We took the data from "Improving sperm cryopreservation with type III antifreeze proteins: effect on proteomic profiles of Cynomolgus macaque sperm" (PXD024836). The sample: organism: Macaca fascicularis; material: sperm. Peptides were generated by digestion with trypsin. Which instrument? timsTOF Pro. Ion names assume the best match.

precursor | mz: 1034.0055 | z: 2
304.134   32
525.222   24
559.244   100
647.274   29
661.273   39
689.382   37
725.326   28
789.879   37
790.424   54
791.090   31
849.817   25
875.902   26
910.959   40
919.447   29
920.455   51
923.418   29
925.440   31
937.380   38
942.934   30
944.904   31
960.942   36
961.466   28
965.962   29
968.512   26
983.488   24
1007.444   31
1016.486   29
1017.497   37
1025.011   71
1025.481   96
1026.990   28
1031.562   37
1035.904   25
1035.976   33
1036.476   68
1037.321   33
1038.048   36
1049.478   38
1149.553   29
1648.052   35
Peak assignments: none
Sequences that fit: none found